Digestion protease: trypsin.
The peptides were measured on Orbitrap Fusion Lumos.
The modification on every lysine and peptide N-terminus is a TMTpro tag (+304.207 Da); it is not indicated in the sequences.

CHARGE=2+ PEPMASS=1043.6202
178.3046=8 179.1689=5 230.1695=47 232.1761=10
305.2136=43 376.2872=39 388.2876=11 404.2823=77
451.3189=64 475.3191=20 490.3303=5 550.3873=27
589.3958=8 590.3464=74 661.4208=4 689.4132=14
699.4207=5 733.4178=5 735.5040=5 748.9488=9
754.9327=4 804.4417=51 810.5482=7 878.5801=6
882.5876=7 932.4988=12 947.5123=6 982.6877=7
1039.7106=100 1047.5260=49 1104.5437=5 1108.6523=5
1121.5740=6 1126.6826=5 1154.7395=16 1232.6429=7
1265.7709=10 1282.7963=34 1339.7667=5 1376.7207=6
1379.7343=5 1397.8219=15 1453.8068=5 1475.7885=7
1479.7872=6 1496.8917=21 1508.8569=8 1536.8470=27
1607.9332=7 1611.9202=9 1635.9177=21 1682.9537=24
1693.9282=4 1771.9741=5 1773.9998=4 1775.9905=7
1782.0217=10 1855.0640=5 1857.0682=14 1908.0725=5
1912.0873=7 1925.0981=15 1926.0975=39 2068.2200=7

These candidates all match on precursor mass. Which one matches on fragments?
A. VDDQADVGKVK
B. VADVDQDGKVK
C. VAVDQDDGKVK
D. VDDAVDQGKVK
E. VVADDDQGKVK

B (VADVDQDGKVK).

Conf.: 0.99
Peaks accounted for: cleaved tag at 305.21 | a1 at 376.29 | b1 at 404.28 | y1 at 451.32 | b2 at 475.32 | internal GK at 490.33 | y2 at 550.39 | internal GKV at 589.40 | b3 at 590.35 | a4 at 661.42 | b4 at 689.41 | y7++ at 699.42 | internal QDGK at 733.42 | y8++ at 748.95 | b5 at 804.44 | b6 at 932.50 | y3 at 982.69 | y4 at 1039.71 | b7 at 1047.53 | b8 at 1104.54 | y5 at 1154.74 | y6-NH3 at 1265.77 | y6 at 1282.80 | y7 at 1397.82 | y8 at 1496.89 | a9 at 1508.86 | b9 at 1536.85 | y9 at 1611.92 | b10 at 1635.92 | y10 at 1682.95